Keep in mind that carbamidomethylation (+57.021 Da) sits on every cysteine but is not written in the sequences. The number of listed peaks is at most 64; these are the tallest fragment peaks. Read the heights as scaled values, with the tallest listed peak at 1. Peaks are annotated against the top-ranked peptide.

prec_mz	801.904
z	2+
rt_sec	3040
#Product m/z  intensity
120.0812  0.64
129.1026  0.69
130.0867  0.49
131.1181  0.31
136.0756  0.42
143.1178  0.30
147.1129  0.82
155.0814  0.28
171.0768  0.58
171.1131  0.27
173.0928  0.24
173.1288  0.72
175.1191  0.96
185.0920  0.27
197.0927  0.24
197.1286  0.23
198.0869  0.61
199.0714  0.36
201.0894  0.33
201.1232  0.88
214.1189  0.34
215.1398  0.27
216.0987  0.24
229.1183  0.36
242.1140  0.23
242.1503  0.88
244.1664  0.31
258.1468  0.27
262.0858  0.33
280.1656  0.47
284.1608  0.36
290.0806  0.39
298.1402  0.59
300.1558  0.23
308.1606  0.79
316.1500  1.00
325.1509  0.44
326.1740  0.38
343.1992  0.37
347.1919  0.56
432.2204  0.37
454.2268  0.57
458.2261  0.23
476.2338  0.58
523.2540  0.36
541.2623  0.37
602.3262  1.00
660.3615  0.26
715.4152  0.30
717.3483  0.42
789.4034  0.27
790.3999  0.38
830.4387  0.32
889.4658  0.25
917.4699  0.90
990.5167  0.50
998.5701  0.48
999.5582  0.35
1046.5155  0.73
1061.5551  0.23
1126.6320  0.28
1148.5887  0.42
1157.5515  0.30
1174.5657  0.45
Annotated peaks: [(175.1191, "y1+"), (602.3262, "y5+"), (717.3483, "y6+"), (830.4387, "y7+"), (917.4699, "y8+"), (1046.5155, "y9+"), (1174.5657, "y10+"), (201.1232, "b2+"), (316.1500, "b3+"), (1157.5515, "y10-NH3+"), (298.1402, "b3-H2O+"), (173.1288, "a2+"), (300.1558, "internal ALD"), (458.2261, "internal LQES")]
Peptide: LSDLQESLDQALDR
Confidence: 99%
Formula: C66H111N19O27; Monoisotopic mass: 1601.7897 Da; Explained intensity: 30%; Observed mass: 1601.793 Da

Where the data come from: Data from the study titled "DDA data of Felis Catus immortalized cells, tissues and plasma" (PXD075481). The sample was taken from Felis catus. Sample conditions: material: brain tissue; health: healthy. Proteins were proteolysed with trypsin. Setup: Q Exactive HF, HCD.